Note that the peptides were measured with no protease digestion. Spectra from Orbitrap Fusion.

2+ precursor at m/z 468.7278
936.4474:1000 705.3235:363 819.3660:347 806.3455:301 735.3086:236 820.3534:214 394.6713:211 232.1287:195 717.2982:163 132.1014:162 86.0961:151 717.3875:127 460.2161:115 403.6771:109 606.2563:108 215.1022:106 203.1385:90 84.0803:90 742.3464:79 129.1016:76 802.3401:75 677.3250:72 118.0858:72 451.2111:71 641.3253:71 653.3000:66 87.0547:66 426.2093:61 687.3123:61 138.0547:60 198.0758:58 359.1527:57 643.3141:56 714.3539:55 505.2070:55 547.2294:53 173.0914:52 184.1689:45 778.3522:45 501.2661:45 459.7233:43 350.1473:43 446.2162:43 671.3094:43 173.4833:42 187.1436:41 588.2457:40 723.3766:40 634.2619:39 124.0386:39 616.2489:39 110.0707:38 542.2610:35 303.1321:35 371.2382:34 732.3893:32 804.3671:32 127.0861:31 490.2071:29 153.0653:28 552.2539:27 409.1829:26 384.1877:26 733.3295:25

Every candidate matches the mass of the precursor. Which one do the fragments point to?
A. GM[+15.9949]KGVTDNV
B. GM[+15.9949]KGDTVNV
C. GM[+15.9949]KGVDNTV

GM[+15.9949]KGDTVNV, candidate B. Count of matched b and y ions: 5 for A, 7 for B and 3 for C.

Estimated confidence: near certain
Peak identities: 84.08 is immonium K-NH3 | 87.05 is immonium N | 118.09 is y1 | 215.10 is y2-NH3 | 232.13 is y2 | 459.72 is precursor-H2O²⁺ | 460.22 is precursor-NH3²⁺ | 505.21 is b5 | 588.25 is b6-H2O | 606.26 is b6 | 641.33 is b7-CH4SO | 677.33 is a7 | 687.31 is b7-H2O | 705.32 is b7 | 732.39 is y7 | 802.34 is b8-NH3 | 819.37 is b8 | 936.45 is precursor